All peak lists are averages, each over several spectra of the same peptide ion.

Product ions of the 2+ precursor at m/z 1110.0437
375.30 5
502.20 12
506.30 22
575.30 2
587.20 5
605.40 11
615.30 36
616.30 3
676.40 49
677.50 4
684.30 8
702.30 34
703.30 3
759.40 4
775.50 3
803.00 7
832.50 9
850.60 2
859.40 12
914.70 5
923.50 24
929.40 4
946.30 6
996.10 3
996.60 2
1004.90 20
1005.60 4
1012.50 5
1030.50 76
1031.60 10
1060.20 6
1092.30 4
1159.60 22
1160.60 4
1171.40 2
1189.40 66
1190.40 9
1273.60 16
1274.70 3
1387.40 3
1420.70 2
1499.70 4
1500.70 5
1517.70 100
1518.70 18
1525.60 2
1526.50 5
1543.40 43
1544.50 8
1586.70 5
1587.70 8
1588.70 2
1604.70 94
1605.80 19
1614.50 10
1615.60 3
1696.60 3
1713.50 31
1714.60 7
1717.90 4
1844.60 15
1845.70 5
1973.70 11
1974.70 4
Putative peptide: Q[Gln->pyro-Glu]VYQISPFNEPTGVAVMEAR (0.99)
Elemental formula: C99H151N25O31S; Organism: Gallus gallus; Order taken from the database: Q1-V2, P11-T12, A19-R20
Interpreted peaks:
y3+ 375.30
y4+ 506.30
y5+ 605.40
y6+ 676.40
y7+ 775.50
y8+ 832.50
y10+ 1030.50
y11+ 1159.60
y12+ 1273.60
y13+ 1420.70
y14+ 1517.70
y14++ 759.40
y15+ 1604.70
y15++ 803.00
y16+ 1717.90
y16++ 859.40
y17++ 923.50
y18++ 1004.90
b4+ 502.20
b5+ 615.30
b6+ 702.30
b8+ 946.30
b10+ 1189.40
b15+ 1614.50
b17+ 1844.60
b18+ 1973.70
y10-H2O+ 1012.50
y14-H2O+ 1499.70
y14-NH3+ 1500.70
y15-NH3+ 1587.70
y18-H2O++ 996.10
b6-H2O+ 684.30
b8-NH3+ 929.40
b10-H2O+ 1171.40
b14-H2O+ 1525.60
b5+ iso1 616.30
y6+ iso1 677.50
b6+ iso1 703.30
y10+ iso1 1031.60
y11+ iso1 1160.60
b10+ iso1 1190.40
y12+ iso1 1274.70
y14+ iso1 1518.70
y15-NH3+ iso1 1588.70
y15+ iso1 1605.80
b15+ iso1 1615.60
b17+ iso1 1845.70
b18+ iso1 1974.70

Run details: The sample was sourced from Gallus gallus. Peptides were fragmented with CID. Fragment tolerance: 0.5 m/z.